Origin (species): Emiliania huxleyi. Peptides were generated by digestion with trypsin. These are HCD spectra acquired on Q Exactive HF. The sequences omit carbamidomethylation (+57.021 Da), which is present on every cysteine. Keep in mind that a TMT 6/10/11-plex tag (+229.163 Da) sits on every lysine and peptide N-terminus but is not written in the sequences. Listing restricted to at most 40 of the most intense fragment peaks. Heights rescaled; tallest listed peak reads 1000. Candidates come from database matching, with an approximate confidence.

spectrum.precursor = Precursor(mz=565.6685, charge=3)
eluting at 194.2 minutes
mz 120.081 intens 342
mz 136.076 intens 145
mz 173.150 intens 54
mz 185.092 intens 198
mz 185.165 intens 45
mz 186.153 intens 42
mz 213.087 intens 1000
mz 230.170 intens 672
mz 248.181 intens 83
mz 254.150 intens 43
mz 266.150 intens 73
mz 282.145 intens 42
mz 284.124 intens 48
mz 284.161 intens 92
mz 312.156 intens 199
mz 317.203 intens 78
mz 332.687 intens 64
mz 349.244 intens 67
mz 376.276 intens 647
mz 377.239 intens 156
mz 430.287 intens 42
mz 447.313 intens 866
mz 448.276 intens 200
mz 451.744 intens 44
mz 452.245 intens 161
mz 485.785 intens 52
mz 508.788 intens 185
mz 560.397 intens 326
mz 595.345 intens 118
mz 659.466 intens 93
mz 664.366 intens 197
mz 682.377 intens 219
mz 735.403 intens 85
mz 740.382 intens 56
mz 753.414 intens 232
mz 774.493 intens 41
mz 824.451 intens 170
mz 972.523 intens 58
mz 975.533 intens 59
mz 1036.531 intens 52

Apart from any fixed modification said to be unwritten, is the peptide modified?
Modifications to report: none.

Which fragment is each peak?
y1 at 376.276, y2 at 447.313, y3 at 560.397, y4 at 659.466, y5 at 774.493, b1 at 377.239, b2 at 448.276, b3 at 595.345, b4 at 682.377, b5 at 753.414, b6 at 824.451, b8 at 1036.531, y2-NH3 at 430.287, b4-H2O at 664.366, b5-H2O at 735.403, a1 at 349.244, int PD-CO at 185.092, int PD at 213.087, int APD at 284.124, int PDV at 312.156, immonium F at 120.081, intact tag at 230.170

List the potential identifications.
FAFSAAPDVLAK
Assignment confidence: 99%

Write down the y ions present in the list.
y1, y2, y3, y4 and y5.

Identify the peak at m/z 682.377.
The ion b4 accounts for m/z 682.377: the first 4 residues (FAFS), charge 1+.